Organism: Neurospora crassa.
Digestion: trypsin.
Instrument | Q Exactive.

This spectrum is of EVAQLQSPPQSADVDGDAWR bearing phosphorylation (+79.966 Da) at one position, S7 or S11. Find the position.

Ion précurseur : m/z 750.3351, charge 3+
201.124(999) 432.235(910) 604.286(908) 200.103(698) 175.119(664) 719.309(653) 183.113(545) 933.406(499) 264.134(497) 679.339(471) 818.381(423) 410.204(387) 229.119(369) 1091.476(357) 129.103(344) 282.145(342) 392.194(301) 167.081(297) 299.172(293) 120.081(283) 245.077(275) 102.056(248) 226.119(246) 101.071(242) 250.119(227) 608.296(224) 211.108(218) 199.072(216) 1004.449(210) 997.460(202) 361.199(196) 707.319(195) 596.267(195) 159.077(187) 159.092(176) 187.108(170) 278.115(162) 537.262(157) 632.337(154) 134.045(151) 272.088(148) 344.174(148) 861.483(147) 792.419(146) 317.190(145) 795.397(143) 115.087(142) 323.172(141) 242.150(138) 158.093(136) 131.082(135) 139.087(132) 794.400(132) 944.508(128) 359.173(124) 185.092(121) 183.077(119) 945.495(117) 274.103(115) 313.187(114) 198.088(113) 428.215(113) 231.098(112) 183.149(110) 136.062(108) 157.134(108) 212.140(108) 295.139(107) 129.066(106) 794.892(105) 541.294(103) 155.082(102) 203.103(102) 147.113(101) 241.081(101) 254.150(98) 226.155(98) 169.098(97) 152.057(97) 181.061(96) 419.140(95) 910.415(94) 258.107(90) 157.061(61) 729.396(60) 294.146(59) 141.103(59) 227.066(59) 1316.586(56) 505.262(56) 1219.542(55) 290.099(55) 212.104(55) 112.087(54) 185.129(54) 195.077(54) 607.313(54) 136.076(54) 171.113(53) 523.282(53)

Modified at S7: EVAQLQS(+79.97)PPQSADVDGDAWR. The modification must be on S7, not on S11, to fit y13++ at 707.319, y10+ at 1091.476 and y11+ at 1219.542.

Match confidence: high
Annotation: {"immonium Q": 101.071, "a1+": 102.056, "immonium R-NH3": 112.087, "int SA-CO": 131.082, "y1-NH3+": 158.093, "int SA": 159.077, "immonium W": 159.092, "int VA": 171.113, "y1+": 175.119, "int AQ": 200.103, "a2+": 201.124, "b2-H2O+": 211.108, "int PQ": 226.119, "b2+": 229.119, "int QL": 242.150, "int SAD": 274.103, "b3-H2O+": 282.145, "int VAQ": 299.172, "int AQL": 313.187, "int PPQ": 323.172, "y2-NH3+": 344.174, "y2+": 361.199, "b4-H2O+": 410.204, "b4+": 428.215, "y3+": 432.235, "b5-H2O+": 523.282, "b5+": 541.294, "int PPQSAD": 596.267, "y5+": 604.286, "y13++": 707.319, "y6+": 719.309, "y7+": 818.381, "b8+": 933.406, "y9+": 1004.449, "y10+": 1091.476, "y11+": 1219.542, "b12+": 1316.586}